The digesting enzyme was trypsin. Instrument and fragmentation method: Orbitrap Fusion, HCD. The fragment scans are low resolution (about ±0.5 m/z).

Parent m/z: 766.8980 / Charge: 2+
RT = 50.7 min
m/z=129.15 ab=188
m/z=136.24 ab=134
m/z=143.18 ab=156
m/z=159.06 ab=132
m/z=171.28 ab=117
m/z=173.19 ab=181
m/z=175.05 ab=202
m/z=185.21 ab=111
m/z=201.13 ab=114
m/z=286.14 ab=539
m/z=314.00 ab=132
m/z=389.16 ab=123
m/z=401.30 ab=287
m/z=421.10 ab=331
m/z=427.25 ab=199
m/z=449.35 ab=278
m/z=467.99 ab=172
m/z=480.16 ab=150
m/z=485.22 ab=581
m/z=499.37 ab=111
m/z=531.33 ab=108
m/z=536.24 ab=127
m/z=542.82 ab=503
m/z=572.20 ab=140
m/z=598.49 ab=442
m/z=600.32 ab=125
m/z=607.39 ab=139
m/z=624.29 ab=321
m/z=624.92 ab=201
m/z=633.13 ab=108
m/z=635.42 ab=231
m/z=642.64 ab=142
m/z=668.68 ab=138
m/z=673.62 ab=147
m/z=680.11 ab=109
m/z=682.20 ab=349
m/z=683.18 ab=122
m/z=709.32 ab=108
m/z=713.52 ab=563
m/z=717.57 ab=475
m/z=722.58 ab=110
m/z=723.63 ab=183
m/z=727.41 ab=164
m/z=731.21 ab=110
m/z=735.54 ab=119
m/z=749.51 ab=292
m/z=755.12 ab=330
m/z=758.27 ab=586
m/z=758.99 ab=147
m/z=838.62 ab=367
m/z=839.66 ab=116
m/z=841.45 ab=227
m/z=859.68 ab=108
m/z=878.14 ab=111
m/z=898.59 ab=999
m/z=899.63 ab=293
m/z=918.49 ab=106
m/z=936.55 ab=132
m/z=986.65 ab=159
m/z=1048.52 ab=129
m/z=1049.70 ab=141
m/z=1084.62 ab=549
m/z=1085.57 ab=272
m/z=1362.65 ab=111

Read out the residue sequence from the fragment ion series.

For precursor m/z 766.8980 and charge 2+: neutral mass 1531.781 Da.

From a start of water plus a proton (19.018), the y ions read from the C-terminal end:
y1 175.05: +156.03 = R
y? 485.22: +310.17 = a gap consistent with F + Y, or M(+15.99) + Y
y? 598.49: +113.27 = L/I
y? 713.52: +115.03 = D
y? 841.45: +127.93 = K/Q
y? 898.59: +57.14 = G
y? 1084.62: +186.03 = W
y? 1362.65: +278.03 = a gap consistent with D + Y, or F + M, or M + M(+15.99)
Subtract the last y ion from the whole peptide (MH+): 170.14 = a gap consistent with A + V, or G + L/I

Start at 1.007 (a proton) and follow the b series from the N-terminus:
b2 171.28: +170.27 = a gap consistent with A + V, or G + L/I
b3 286.14: +114.86 = D
b4 449.35: +163.21 = Y
b5 635.42: +186.07 = W
b? 1048.52: +413.10 = a gap of unknown composition

That gives <gap 170.27>DYWG(K/Q)DL<gap 310.17>R; these steps do not settle the rest. L = Leu or Ile.

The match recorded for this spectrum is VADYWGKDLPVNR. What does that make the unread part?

170.27 = VA (calculated 170.106)
310.17 = PVN (calculated 310.164)
Peptide mass: 1531.778 Da (calculated).

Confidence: very high
Peak labels: 898.59 [y8] | 758.27 [precursor-H2O++] | 485.22 [y4] | 713.52 [y6] | 1084.62 [y9] | 286.14 [b3] | 542.82 [y9++] | 717.57 [y12++] | 598.49 [y5] | 682.20 [y11++] | 624.29 [y10++] | 899.63 [y8 13C] | 449.35 [b4] | 1085.57 [y9 13C] | 635.42 [b5] | 841.45 [y7] | 175.05 [y1] | 143.18 [a2] | 607.39 [a5] | 136.24 [Y immonium] | 159.06 [W immonium] | 1048.52 [b9] | 171.28 [b2] | 1362.65 [y11] | 680.11 [b12++] | 918.49 [b8-NH3]